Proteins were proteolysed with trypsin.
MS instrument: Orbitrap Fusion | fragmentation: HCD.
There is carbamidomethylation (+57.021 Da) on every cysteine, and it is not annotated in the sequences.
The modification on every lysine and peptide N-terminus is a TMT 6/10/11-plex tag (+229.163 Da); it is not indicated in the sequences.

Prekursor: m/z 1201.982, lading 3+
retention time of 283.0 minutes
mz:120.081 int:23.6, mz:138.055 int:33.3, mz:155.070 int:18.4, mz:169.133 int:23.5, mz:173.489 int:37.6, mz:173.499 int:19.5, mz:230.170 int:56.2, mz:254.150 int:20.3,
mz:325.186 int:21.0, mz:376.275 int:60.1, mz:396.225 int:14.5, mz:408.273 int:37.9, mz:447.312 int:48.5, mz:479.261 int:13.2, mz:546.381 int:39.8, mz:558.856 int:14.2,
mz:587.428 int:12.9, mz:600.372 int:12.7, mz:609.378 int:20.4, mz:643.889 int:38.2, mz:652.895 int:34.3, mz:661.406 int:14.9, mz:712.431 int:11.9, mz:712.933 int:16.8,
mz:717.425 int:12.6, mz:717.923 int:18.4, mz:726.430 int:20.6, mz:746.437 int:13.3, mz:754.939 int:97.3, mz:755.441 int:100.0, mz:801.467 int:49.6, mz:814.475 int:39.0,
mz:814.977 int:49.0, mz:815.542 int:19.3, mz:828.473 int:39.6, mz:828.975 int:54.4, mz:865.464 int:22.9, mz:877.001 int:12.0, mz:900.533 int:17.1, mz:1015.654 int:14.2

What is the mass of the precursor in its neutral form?
By the relation M = (m/z − 1.00728) × 3, M is 3602.924 Da.

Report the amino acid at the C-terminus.
Lysine, symbol K.

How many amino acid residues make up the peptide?
Residue count: 28.

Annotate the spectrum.
376.28: y1 +K | 447.31: y2 +A | 546.38: y3 +V | 661.41: y4 +D | 865.46: y6 +GM(ox) | 587.43: b1 +K | 815.54: b3 +LD | 408.27: b3^2+ | 1015.65: b5 +SL | 558.86: b6^2+ +T | 609.38: b7^2+ +T | 652.90: b8^2+ +S | 726.43: b9^2+ +F | 754.94: b10^2+ +G | 828.47: b11^2+ +F | 877.00: b12^2+ +P | 801.47: y6-64 | 900.53: y7-64 | 600.37: b7-18^2+ | 643.89: b8-18^2+ | 717.43: b9-18^2+ | 254.15: int(PVG) | 325.19: int(PVGA) | 396.23: int(PVGAA) | 120.08: immonium F | 230.17: tag ion | 717.92: b9-18^2+ iso1 | 755.44: b10^2+ iso1 | 828.98: b11^2+ iso1

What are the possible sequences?
KLDSLTTSFGFPVGAATLMDEVGM(ox)DVAK
Estimated probability: 95%
Not ruled out: KLDSLTTSFGFPVGAATLM(ox)DEVGMDVAK (5%)
The site of the modification is ambiguous.